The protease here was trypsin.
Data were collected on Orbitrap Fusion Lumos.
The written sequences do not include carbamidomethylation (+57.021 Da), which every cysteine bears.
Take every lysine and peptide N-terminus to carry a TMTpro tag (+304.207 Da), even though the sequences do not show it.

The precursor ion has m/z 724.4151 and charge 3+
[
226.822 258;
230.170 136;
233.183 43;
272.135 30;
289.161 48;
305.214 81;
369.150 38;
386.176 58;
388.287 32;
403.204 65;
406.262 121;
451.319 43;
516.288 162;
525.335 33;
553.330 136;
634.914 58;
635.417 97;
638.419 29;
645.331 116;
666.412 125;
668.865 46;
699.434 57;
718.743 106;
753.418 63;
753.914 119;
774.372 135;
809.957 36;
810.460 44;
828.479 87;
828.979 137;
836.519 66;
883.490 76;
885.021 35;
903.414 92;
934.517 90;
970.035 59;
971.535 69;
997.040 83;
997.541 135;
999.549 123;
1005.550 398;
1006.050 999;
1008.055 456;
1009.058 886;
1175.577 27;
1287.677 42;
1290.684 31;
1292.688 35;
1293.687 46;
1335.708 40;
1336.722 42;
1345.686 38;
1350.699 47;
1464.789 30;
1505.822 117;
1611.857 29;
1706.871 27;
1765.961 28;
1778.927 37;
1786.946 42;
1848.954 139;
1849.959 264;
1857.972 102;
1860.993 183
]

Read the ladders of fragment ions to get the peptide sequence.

The 3+ precursor at m/z 724.4151 corresponds to a neutral mass of 2170.223 Da.

The y ladder begins at 19.018 (water plus a proton) and is read from the C-terminus:
y2 289.161: +270.143 = a mass that would fit N + R
y3 403.204: +114.043 = N
y4 516.288: +113.084 = L/I
y5 645.331: +129.043 = E
y6 774.372: +129.041 = E
y7 903.414: +129.042 = E
y8 1335.708: +432.294 = K(+304.21)
y10 1505.822: +170.114 = a mass that would fit A + V, or G + L/I
y12 1765.961: +260.139 = a mass that would fit F + L/I, or L/I + M(+15.99)
Remaining mass between the last y ion and MH+: 405.27 = T with the terminal +304.21

b ions in order from the N-terminus, measured from a proton (1.007):
b1 406.262: +405.255 = T with the terminal +304.21
b2 553.330: +147.068 = F
b3 666.412: +113.082 = L/I
b5 836.519: +170.107 = a mass that would fit A + V, or G + L/I

So far the sequence reads TFL(170.107 Da)KEEELN(270.143 Da), with masses in place of the unread parts. Each L may be isoleucine.

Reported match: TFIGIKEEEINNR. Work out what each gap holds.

GI weighs 170.106, for the gap of 170.107.
NR weighs 270.144, for the gap of 270.143.
The peptide's calculated mass is 2170.224 Da.

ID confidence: 0.99
Ions assigned: 289.161: y2+; 403.204: y3+; 516.288: y4+; 645.331: y5+; 774.372: y6+; 903.414: y7+; 1335.708: y8+; 1505.822: y10+; 753.418: y10++; 809.957: y11++; 1765.961: y12+; 883.490: y12++; 406.262: b1+; 553.330: b2+; 666.412: b3+; 836.519: b5+; 634.914: b6++; 699.434: b7++; 828.479: b9++; 885.021: b10++; 272.135: y2-NH3+; 386.176: y3-NH3+; 525.335: a2+; 638.419: a3+; 718.743: prec-NH3+++; 305.214: whole tag; 810.460: y11++ 13C; 828.979: b9++ 13C; 1336.722: y8+ 13C